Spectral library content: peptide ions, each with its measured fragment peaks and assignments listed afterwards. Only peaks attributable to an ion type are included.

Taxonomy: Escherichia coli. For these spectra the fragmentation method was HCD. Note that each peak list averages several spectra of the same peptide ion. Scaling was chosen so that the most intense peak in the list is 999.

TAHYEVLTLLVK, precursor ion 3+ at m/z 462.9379
129.1026 564 y1-H2O
130.0868 425 y1-NH3
136.0758 352 immonium Y
147.1130 751 y1
155.0821 226 b2-H2O
228.1736 151 y2-H2O
246.1815 803 y2
292.1405 192 b3-H2O
310.1513 709 b3
359.2646 498 y3
412.1615 154 internal HYE-H2O
430.1671 216 internal HYE
445.2223 129 a4
472.3504 328 y4
473.2157 306 b4
573.3970 852 y5
574.2586 168 a5
584.2443 133 b5-H2O
602.2569 999 b5
673.3306 152 a6
683.3203 143 b6-H2O
686.4815 260 y6
701.3248 690 b6
How sure: very strong, 99%

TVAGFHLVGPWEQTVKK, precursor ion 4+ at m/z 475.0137
147.1130 138 y1
159.0918 128 immonium W
173.1286 999 a2
183.1130 44 b2-H2O
201.1235 244 b2
223.1558 77 internal HL-CO
228.1710 32 internal VK
251.1502 116 internal HL
275.2081 108 y2
342.1572 46 internal GFH
357.7106 33 y6-H2O++
374.2756 39 y3
508.2829 74 y8++
536.7937 76 y9++
566.3122 86 y15+++
585.3780 43 y5-H2O
586.3570 91 y5-NH3
603.3844 117 y5
711.4006 36 y12++
714.4168 71 y6-H2O
732.4255 199 y6
882.4824 45 b9
918.5051 118 y7
1072.5804 49 y9
How sure: very strong, 99%

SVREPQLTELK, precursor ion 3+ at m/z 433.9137
101.0714 148 immonium Q
102.0555 265 immonium E
129.1024 780 y1-H2O
130.0865 336 y1-NH3
147.1129 581 y1
159.1129 999 a2
187.1079 178 b2
187.1440 78 internal LT-CO
197.1285 175 internal LT-H2O
203.1026 285 internal TE-CO
215.1390 119 internal LT
226.1188 106 internal PQ
231.0969 274 internal TE
260.1969 501 y2
285.1572 89 b5++
340.6720 101 b6-NH3++
343.2087 107 b3
371.2293 118 y3-H2O
389.2400 92 y3
444.2565 110 a4
472.2509 330 b4
490.2875 423 y4
511.2626 121 internal REPQ
548.8048 236 y9-NH3++
557.3191 250 y9++
598.3394 84 y10-NH3++
603.3733 342 y5
697.3629 281 b6
714.4032 104 y6-NH3
How sure: very strong, 99%

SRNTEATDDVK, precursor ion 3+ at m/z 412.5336
102.0554 683 immonium E
112.0874 195 immonium R-NH3
129.1028 999 y1-H2O
130.0865 521 y1-NH3
147.1126 824 y1
227.1128 346 b2-NH3
246.1807 776 y2
332.1105 223 internal TDD
358.1827 291 b3
361.2067 205 y3
431.2363 336 a4
441.2210 558 b4-H2O
459.2312 832 b4
476.2358 638 y4
560.2704 244 a5
577.2791 827 y5
588.2731 622 b5
648.3207 861 y6
How sure: very strong, 99%